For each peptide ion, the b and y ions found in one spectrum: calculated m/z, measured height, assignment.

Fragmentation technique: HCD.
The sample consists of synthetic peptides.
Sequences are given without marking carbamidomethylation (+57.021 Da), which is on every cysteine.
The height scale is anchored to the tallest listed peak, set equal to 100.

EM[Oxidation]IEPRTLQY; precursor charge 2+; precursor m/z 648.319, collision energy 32
182.081|14% <y1>
277.085|21% <b2>
310.140|3% <y2>
390.169|6% <b3>
437.210|3% <b7++>
680.373|3% <y5>
777.425|100% <y6>
873.413|2% <b7>
906.468|24% <y7>
986.498|5% <b8>
1019.552|40% <y8>
1114.556|2% <b9>

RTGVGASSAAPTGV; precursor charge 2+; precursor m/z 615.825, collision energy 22
175.108|4% <y2>
276.155|1% <y3>
373.208|100% <y4>
394.206|2% <b9++>
414.246|2% <b4>
429.725|7% <b10++>
444.245|10% <y5>
478.251|6% <b11++>
515.282|1% <y6>
528.775|11% <b12++>
542.305|3% <b6>
557.286|10% <b13++>
629.337|2% <b7>
689.346|1% <y8>
716.369|2% <b8>
787.406|9% <b9>
858.443|77% <b10>
1056.543|3% <b12>
1113.565|1% <b13>

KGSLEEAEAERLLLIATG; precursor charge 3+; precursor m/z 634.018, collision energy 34
177.087|47% <y2>
186.124|2% <b2>
248.124|8% <y3>
386.240|2% <b4>
515.282|3% <b5>
600.796|7% <b11++>
644.325|3% <b6>
657.338|16% <b12++>
713.880|53% <b13++>
715.362|4% <b7>
770.422|100% <b14++>
826.965|41% <b15++>
844.405|2% <b8>
862.483|20% <b16++>

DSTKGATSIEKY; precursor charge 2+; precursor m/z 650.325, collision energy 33
182.081|20% <y1>
203.066|10% <b2>
304.114|3% <b3>
310.176|100% <y2>
431.219|5% <b9++>
432.209|4% <b4>
439.219|25% <y3>
489.230|9% <b5>
498.772|21% <y9++>
549.295|10% <y10++>
552.303|7% <y4>
559.788|4% <b11++>
560.267|22% <b6>
592.812|57% <y11++>
639.335|8% <y5>
661.315|13% <b7>
740.383|10% <y6>
748.347|28% <b8>
811.420|6% <y7>
861.431|20% <b9>
868.441|51% <y8>
990.474|37% <b10>
996.536|18% <y9>

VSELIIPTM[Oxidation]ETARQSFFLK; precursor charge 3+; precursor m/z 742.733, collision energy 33
147.113|13% <y1>
187.108|15% <b2>
260.197|13% <y2>
316.150|26% <b3>
407.265|6% <y3>
429.234|29% <b4>
542.318|9% <b5>
554.334|2% <y4>
641.366|2% <y5>
687.348|4% <y11++>
737.872|6% <y12++>
769.424|1% <y6>
786.398|100% <y13++>
842.940|45% <y14++>
899.482|15% <y15++>
956.024|6% <y16++>
996.562|1% <y8>
1020.545|2% <y17++>
1064.061|1% <y18++>
1097.610|4% <y9>
1226.653|4% <y10>
1474.736|2% <y12>
1571.789|7% <y13>

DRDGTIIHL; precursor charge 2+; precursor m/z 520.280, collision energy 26
132.102|3% <y1>
269.161|51% <y2>
272.135|1% <b2>
382.245|6% <y3>
386.203|1% <b7++>
387.162|2% <b3>
454.733|79% <b8++>
462.767|20% <y8++>
545.231|2% <b5>
653.398|2% <y6>
658.315|21% <b6>
768.425|2% <y7>
771.400|100% <b7>
908.458|6% <b8>

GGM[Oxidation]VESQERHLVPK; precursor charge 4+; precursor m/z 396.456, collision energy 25
115.050|21% <b2>
147.113|17% <y1>
228.663|3% <y4++>
244.166|86% <y2>
250.498|7% <y6+++>
262.086|24% <b3>
343.234|9% <y3>
361.154|2% <b4>
365.209|22% <y9+++>
375.243|2% <y6++>
376.501|2% <b10+++>
408.223|35% <y10+++>
439.764|8% <y7++>
441.246|100% <y11+++>
456.318|2% <y4>
490.257|39% <y12+++>
509.265|2% <y13+++>
547.309|58% <y9++>
611.831|64% <y10++>
620.791|3% <b11++>
661.365|9% <y11++>
670.325|2% <b12++>

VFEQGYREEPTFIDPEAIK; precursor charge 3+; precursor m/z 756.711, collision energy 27
147.113|7% <y1>
247.144|48% <b2>
260.197|7% <y2>
279.168|1% <y5++>
331.234|8% <y3>
376.187|12% <b3>
460.277|2% <y4>
466.758|2% <y8++>
504.245|3% <b4>
505.241|3% <b8++>
557.329|100% <y5>
561.267|2% <b5>
565.808|20% <y10++>
569.762|8% <b9++>
618.288|3% <b10++>
668.812|4% <b11++>
672.356|26% <y6>
724.330|1% <b6>
742.346|1% <b12++>
772.901|4% <y13++>
785.440|24% <y7>
854.433|5% <y14++>
880.431|2% <b7>
882.944|32% <y15++>
932.509|21% <y8>
946.973|30% <y16++>
1009.474|3% <b8>
1011.494|62% <y17++>
1033.556|10% <y9>
1085.029|18% <y18++>
1130.609|17% <y10>
1138.516|24% <b9>
1336.617|9% <b11>
1483.685|1% <b12>

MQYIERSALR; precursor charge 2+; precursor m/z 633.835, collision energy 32
175.119|100% <y1>
260.106|96% <b2>
288.203|5% <y2>
301.690|36% <y5++>
359.240|5% <y3>
366.212|3% <y6++>
422.754|3% <y7++>
423.170|31% <b3>
446.272|22% <y4>
504.285|15% <y8++>
536.254|5% <b4>
568.315|11% <y9++>
665.296|2% <b5>
731.416|3% <y6>
821.397|6% <b6>
844.500|2% <y7>
908.429|3% <b7>
979.467|14% <b8>
1007.563|8% <y8>
1092.551|41% <b9>

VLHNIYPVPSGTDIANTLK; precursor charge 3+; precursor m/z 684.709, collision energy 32
147.113|5% <y1>
260.197|4% <y2>
289.176|1% <b5++>
350.219|13% <b3>
361.245|4% <y3>
370.708|13% <b6++>
419.235|29% <b7++>
464.262|23% <b4>
475.287|11% <y4>
546.325|23% <y5>
558.798|94% <y11++>
577.346|53% <b5>
659.409|18% <y6>
740.409|100% <b6>
774.436|12% <y7>
837.462|7% <b7>
875.483|7% <y8>
932.505|27% <y9>
936.530|24% <b8>
1019.537|36% <y10>
1116.589|81% <y11>

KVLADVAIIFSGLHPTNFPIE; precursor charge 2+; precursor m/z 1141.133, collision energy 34
148.060|5% <y1>
228.171|23% <b2>
261.145|10% <y2>
341.255|38% <b3>
358.197|100% <y3>
412.292|40% <b4>
505.266|30% <y4>
527.319|66% <b5>
619.309|4% <y5>
626.387|70% <b6>
697.424|77% <b7>
732.932|8% <b14++>
810.508|82% <b8>
817.409|76% <y7>
831.983|3% <b16++>
889.004|9% <b17++>
923.592|35% <b9>
954.468|27% <y8>
962.538|18% <b18++>
1011.065|3% <b19++>
1070.661|9% <b10>
1124.573|21% <y10>
1157.693|5% <b11>
1211.605|25% <y11>
1214.714|3% <b12>
1327.798|6% <b13>
1358.674|27% <y12>
1464.857|9% <b14>
1471.758|15% <y13>
1584.842|5% <y14>

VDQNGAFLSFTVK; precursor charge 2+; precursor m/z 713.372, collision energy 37
147.113|40% <y1>
215.103|34% <b2>
246.181|34% <y2>
343.161|18% <b3>
347.229|50% <y3>
457.204|3% <b4>
494.297|42% <y4>
581.329|100% <y5>
694.413|63% <y6>
841.482|82% <y7>
912.519|22% <y8>
969.540|49% <y9>
1083.583|39% <y10>
1326.669|4% <y12>

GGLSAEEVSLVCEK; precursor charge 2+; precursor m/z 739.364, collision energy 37
115.050|3% <b2>
147.113|9% <y1>
228.134|20% <b3>
276.155|13% <y2>
315.166|12% <b4>
386.203|4% <b5>
436.186|100% <y3>
515.246|2% <b6>
535.254|46% <y4>
644.289|1% <b7>
648.339|19% <y5>
735.371|52% <y6>
834.439|25% <y7>
963.482|20% <y8>
1092.524|18% <y9>
1163.561|11% <y10>
1250.593|8% <y11>